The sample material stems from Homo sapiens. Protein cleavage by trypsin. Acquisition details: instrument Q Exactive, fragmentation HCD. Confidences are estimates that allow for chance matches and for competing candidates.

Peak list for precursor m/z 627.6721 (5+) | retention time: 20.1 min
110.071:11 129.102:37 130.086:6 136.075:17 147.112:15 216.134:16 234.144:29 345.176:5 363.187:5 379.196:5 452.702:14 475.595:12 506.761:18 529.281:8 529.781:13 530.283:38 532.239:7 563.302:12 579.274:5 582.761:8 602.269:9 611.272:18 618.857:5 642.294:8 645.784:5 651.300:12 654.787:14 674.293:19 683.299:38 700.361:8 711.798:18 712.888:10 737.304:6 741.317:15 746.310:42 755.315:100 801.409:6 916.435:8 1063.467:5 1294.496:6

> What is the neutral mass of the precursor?
The m/z less the proton mass (1.00728), all multiplied by 5, is 3133.324 Da.

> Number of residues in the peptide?
A total of 29 residues.

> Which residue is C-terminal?
K, lysine.

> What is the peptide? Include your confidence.
SKYC[Carbamidomethyl]TETSGVHGDSPYGSGTM[Oxidation]DTHSLESK (confidence 0.99)

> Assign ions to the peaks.
mz,ion
110.07,H immonium
129.10,y1-18
130.09,y1-17
136.08,Y immonium
147.11,y1
216.13,b2
234.14,y2
345.18,y3-18
363.19,y3
379.20,b3
532.24,y9(2+)
563.30,y5
579.27,y11-64(2+)
582.76,y10(2+)
602.27,y11-18(2+)
611.27,y11(2+)
651.30,y13-64(2+)
654.79,y12(2+)
674.29,y13-18(2+)
683.30,y13(2+)
700.36,y6
711.80,b13(2+)
746.31,b14-18(2+)
755.32,b14(2+)
801.41,y7
916.44,y8
1063.47,y9

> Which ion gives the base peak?
The signal at m/z 755.315 corresponds to b14(2+), namely the first 14 residues (SKYCTETSGVHGDS), charge 2+.

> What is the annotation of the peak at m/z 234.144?
m/z 234.144 is labelled y2, which refers to the last 2 residues (SK), charge 1+.